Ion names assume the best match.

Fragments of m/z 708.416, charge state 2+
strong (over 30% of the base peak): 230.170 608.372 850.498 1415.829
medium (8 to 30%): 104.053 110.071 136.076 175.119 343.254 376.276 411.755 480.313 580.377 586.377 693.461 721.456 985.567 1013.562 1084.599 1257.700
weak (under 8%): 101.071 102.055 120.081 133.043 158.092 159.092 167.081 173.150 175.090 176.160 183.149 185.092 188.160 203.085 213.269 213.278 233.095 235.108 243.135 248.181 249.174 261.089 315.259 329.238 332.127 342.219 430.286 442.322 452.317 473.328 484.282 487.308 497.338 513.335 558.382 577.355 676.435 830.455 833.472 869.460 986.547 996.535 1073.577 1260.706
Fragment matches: 175.119 y1 +R | 830.455 y7 | 986.547 y9 +GV | 1073.577 y10 +S | 343.254 b1 +(+229.16)-L | 430.286 b2 +S | 487.308 b3 +G | 586.377 b4 +V | 158.092 y1-NH3 | 315.259 a1 | 558.382 a4 | 1415.829 precursor | 133.043 Imm-C(cam) | 230.170 tag ion
Proposed sequence: (+229.16)-LSGVPITC(+57.02)LAR (prob. 90%)
Mods: a TMT 6/10/11-plex tag on the N-terminus and carbamidomethylation on C8
Bond coverage: 5 of 10
Taxon: Homo sapiens
Residues whose order the peaks leave open: P5-A10

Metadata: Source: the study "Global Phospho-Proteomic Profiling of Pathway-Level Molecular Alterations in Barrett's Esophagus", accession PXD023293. organism=Homo sapiens. Experimental condition: material: esophageal biopsy; multiplexed: Barrett's esophagus, paired adjacent normal and non-Barrett's control biopsies. Digested with trypsin. The experiment used Q Exactive HF-X as its mass spectrometer. The software merged each recognised isotope cluster into one peak at charge 1.